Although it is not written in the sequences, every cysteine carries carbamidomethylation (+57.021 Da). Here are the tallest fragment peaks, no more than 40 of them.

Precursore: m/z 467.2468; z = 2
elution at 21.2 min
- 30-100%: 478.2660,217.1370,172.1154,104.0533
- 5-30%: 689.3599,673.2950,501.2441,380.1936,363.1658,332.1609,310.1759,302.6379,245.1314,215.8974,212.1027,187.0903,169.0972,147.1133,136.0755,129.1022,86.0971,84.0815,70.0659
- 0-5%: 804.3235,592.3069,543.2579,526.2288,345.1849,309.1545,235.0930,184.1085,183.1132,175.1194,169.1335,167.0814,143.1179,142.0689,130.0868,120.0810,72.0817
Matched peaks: y1 = 147.1133; y2 = 310.1759; y4 = 478.2660; y5 = 592.3069; y6 = 689.3599; y6²⁺ = 345.1849; b2 = 245.1314; y1-H2O = 129.1022; y1-NH3 = 130.0868; a2 = 217.1370; PA internal = 169.0972; PN-CO internal = 184.1085; PN internal = 212.1027; PNP internal = 309.1545; PAY internal = 332.1609; PNPA internal = 380.1936; PNPAY internal = 543.2579; imm P = 70.0659; imm K-NH3 = 84.0815; imm L/I = 86.0971; imm M = 104.0533; imm Y = 136.0755
Proposed sequence: MIPNPAYK
Confidence: 99%
Elemental formula: C43H68N10O11S
Precursor error: +0.1 ppm
Bonds covered: 5 of 7
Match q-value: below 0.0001
Observed mass: 932.479 Da

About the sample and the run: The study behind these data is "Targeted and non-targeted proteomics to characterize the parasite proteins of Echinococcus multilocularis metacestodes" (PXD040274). The sample is from Echinococcus multilocularis. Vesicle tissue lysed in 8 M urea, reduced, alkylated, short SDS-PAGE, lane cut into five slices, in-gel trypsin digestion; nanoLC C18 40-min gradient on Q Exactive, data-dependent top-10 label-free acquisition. The sample: material: metacestode vesicle tissue; method: nanoLC C18, Q Exactive, data-dependent label-free. Digestion of the proteins employed trypsin. Fragmentation technique: HCD.